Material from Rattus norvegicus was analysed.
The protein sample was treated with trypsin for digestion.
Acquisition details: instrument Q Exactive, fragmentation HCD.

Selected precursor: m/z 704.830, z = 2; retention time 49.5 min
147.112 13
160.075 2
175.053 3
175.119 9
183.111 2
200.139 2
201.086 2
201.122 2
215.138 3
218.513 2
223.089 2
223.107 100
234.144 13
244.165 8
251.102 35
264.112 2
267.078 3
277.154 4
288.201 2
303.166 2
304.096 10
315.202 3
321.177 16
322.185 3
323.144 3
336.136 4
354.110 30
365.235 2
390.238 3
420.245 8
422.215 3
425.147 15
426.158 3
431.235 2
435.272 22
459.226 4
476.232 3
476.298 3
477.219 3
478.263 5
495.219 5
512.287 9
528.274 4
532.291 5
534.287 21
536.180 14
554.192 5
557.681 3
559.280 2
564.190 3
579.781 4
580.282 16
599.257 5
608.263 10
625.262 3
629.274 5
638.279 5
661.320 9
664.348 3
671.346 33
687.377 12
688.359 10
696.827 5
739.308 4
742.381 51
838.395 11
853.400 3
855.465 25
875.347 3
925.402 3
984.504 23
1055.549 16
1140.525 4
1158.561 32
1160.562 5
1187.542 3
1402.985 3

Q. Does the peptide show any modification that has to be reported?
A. No reportable modification.

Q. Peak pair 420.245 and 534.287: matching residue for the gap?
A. A residue mass of 114.043, that of asparagine (N), matches the observed gap of 114.042.

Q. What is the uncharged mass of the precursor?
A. 1407.645 Da, from (m/z − 1.00728) × 2.

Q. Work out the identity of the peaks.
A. 147.112 = y1, 175.053 = int. CA, 201.086 = int. AE, 223.107 = a2, 234.144 = y2, 251.102 = b2, 267.078 = int. YC, 303.166 = y3-H2O, 304.096 = int. CAE, 321.177 = y3, 322.185 = int. IAH, 323.144 = int. AHN, 354.110 = b3, 420.245 = y4, 422.215 = int. AHNV, 425.147 = b4, 528.274 = y10^2, 534.287 = y5, 536.180 = b5-H2O, 554.192 = b5, 579.781 = y11^2, 661.320 = y12^2, 671.346 = y6, 742.381 = y7, 855.465 = y8, 984.504 = y9, 1055.549 = y10, 1158.561 = y11

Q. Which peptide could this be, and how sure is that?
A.
  SYCAEIAHNVSSK (confident, 99%)